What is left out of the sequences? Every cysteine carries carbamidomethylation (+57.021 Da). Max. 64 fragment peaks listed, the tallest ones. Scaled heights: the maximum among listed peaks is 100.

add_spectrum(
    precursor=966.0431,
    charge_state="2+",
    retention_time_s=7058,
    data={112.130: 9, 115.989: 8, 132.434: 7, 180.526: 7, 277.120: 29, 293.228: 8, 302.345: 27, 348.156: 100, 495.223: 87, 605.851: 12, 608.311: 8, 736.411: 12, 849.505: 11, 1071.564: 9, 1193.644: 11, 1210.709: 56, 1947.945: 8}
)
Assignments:
- y10, 1210.709
- y10(2+), 605.851
- b2, 277.120
- b3, 348.156
- b4, 495.223
- b5, 608.311
- internal PIFQHL, 736.411
Interpretation: [Formyl]-TFAFLIPIFQHLINTK - 0.35
Precursor neutral mass: 1930.072 Da

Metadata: Source organism: Saccharomyces cerevisiae. Recorded for this sample: material: isolated mitochondria; extract: digitonin-solubilised protein complexes, blue native gel slice; fraction: gel slice 113. Digestion of the proteins employed trypsin. Measured on Orbitrap Exploris 480.